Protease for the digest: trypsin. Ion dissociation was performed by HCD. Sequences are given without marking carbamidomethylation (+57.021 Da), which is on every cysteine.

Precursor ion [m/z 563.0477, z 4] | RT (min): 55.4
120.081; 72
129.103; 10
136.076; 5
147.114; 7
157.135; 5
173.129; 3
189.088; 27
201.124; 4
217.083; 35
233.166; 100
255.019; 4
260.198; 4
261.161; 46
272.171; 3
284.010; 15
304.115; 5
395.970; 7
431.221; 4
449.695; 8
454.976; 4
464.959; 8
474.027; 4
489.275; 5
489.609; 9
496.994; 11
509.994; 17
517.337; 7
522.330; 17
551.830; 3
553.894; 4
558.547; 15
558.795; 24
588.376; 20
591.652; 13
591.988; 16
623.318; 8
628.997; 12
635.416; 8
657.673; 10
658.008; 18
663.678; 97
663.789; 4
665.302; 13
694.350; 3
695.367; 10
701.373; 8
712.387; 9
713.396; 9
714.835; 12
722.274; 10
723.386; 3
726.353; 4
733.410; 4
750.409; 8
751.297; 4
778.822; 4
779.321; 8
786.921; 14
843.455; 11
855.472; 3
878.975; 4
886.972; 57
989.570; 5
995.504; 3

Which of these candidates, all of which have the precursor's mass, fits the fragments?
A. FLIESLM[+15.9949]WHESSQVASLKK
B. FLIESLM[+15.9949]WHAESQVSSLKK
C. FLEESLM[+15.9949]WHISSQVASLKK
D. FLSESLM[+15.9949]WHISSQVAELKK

FLSESLM[+15.9949]WHISSQVAELKK (D).

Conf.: very strong, 99%
Ions assigned: immonium F at 120.081, y1-H2O at 129.103, y1 at 147.114, int. LS-CO at 173.129, int. SE-CO at 189.088, int. LS at 201.124, int. SE at 217.083, a2 at 233.166, b2 at 261.161, int. SES at 304.115, y4 at 517.337, y10++ at 551.830, precursor-H2O++++ at 558.547, precursor-NH3++++ at 558.795, y5 at 588.376, y15+++ at 591.652, y15+++ M+1 at 591.988, y17+++ at 663.678, y18+++ at 701.373, y12++ at 713.396, y13++ at 786.921, y14++ at 843.455, y15++ at 886.972, y9 at 989.570